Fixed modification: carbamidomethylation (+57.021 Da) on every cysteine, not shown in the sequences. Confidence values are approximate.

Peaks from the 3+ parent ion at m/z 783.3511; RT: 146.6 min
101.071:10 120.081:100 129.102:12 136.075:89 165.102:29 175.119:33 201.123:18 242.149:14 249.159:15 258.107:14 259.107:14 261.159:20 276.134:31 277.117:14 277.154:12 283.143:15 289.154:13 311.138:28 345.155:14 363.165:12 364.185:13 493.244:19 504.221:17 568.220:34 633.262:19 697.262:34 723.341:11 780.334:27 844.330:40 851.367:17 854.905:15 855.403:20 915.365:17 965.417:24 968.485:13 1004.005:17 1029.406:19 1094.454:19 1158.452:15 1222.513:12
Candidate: FQSLYFYLQENAFEMM[Oxidation]DR
Confidence in the match: 0.50
Could also be: FQSLYFYLQENAFEM[Oxidation]MDR (prob. 0.45)
Neutral mass: 2347.031 Da
Marked peaks, taking the likeliest candidate: immonium Q at 101.071, immonium F at 120.081, immonium Y at 136.075, y1 at 175.119, int SL at 201.123, int LQ at 242.149, int LY-CO at 249.159, int QE at 258.107, b2-NH3 at 259.107, b2 at 276.134, int FE at 277.117, int LY at 277.154, int YF-CO at 283.143, int YF at 311.138, b3-H2O at 345.155, b3 at 363.165, int SLY at 364.185, y4-CH4SO at 504.221, y4 at 568.220, y5-CH4SO at 633.262, y5 at 697.262, y6-CH4SO at 780.334, y6 at 844.330, y7-CH4SO at 851.367, y7 at 915.365, y8-CH4SO at 965.417, y8 at 1029.406, y9-CH4SO at 1094.454, y9 at 1158.452, y10-CH4SO at 1222.513

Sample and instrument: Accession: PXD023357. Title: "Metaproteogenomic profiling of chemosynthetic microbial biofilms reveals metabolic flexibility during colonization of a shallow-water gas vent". The sample: organism: microbial mat metagenome (Epsilon- and Gammaproteobacteria); material: filamentous microbial biofilm; setting: shallow-water marine gas vent, about 3 m depth; extract: total protein, Laemmli buffer and urea, in-gel trypsin digest; method: label-free nanoLC-MS/MS, C18, Q Exactive HF, data-dependent acquisition. Proteolysis: trypsin.